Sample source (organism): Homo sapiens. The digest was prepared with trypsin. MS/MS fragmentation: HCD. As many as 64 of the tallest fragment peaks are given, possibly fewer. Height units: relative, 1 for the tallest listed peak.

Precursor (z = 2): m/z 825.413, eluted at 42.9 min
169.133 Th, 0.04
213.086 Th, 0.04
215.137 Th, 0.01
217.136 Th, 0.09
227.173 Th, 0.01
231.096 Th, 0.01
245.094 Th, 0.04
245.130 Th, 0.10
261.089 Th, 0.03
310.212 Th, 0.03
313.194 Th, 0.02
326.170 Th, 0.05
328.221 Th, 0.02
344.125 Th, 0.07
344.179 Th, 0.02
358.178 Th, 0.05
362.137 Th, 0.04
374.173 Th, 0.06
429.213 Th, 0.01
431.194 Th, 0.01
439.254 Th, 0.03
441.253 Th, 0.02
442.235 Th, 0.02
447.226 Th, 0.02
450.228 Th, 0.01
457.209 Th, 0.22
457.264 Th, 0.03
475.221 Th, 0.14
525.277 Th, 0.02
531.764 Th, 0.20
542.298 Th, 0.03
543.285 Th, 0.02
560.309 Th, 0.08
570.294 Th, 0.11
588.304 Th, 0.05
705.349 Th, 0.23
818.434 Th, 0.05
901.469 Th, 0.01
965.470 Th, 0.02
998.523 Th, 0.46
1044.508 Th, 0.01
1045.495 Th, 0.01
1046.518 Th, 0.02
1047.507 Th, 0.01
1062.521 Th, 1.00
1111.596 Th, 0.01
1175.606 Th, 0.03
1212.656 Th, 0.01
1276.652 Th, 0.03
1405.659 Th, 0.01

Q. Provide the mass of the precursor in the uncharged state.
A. M = (m/z − 1.00728) × 2 = 1648.811 Da.

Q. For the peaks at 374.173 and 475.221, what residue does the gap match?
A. The spacing comes out at 101.048. That corresponds to threonine (T), residue mass 101.048.

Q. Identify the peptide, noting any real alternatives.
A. LMETIPM(ox)IPSASTSR
P(correct): 99%

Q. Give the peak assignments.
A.
mz,ion
450.23,y_4
705.35,y_7
818.43,y_8
965.47,y_9
1062.52,y_10
531.76,y_10++
1175.61,y_11
1276.65,y_12
245.13,b_2
374.17,b_3
475.22,b_4
588.30,b_5
901.47,y_9-CH4SO
998.52,y_10-CH4SO
1044.51,y_10-H2O
1045.50,y_10-NH3
1212.66,y_12-CH4SO
457.21,b_4-H2O
570.29,b_5-H2O
217.14,a_2
447.23,a_4
560.31,a_5
213.09,int. ET-H2O
215.14,int. TI
231.10,int. ET
245.09,int. PM(ox)
261.09,int. ME
326.17,int. ETI-H2O
344.13,int. MET-H2O
344.18,int. ETI
358.18,int. IPM(ox)
362.14,int. MET

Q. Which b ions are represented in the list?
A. b2, b3, b4 and b5.

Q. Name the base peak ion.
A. m/z 1062.521 is labelled y_10, which refers to the last 10 residues (PMIPSASTSR), charge 1+.